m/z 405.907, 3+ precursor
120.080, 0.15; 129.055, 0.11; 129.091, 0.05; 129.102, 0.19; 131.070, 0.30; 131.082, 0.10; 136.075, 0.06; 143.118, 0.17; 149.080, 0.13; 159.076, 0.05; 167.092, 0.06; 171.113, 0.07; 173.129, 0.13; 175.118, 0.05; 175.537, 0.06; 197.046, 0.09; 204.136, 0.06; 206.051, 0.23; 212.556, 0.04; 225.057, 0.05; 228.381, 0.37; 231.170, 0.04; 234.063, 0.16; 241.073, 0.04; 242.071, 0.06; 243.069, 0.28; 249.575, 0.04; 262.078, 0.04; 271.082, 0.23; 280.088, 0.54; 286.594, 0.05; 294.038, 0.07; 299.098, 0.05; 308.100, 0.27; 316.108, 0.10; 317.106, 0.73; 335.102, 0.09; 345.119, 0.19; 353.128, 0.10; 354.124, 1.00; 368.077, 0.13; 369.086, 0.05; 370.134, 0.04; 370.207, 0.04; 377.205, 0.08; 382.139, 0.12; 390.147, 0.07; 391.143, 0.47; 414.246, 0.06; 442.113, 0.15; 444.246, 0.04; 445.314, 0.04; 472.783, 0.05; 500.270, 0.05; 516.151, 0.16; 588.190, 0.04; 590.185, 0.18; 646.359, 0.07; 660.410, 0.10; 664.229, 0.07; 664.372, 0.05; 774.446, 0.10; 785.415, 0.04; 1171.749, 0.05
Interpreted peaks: 204.14 -> y2, 445.31 -> y4, 660.41 -> y6, 774.45 -> y7, 472.78 -> y9^2, 159.08 -> b2, 129.10 -> y1-H2O, 131.08 -> a2
ID: ASLGLNSQLKGK (fairly confident)
Molecular formula: C52H94N16O17 | Calculated mass: 1214.6983 Da | Explained intensity: 8% | Bonds covered: 6 of 11 | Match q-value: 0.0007 | Source protein: Isoform 2 of Actin filament-associated protein 1 (AFAP1, Q8N556-2) | Organism: Homo sapiens | Observed mass: 1214.699 Da | Residues whose order the peaks leave open: A1-S2, G4-L5, S7-Q8, L9-K10, G11-K12

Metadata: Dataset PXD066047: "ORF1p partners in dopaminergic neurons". The study covers Homo sapiens and Mus musculus. Lysates of differentiated neurons immunoprecipitated with antibody-coupled magnetic beads (ORF1p or IgG), on-bead trypsin/LysC digestion, C18 StageTip cleanup; nanoLC C18 50 cm, Orbitrap Exploris 480, DDA (LUHMES) or DIA (MN9D). Sample conditions: material: differentiated dopaminergic neurons. The protease here was trypsin. The measurements used Orbitrap Exploris 480 as the mass spectrometer and HCD for fragmentation.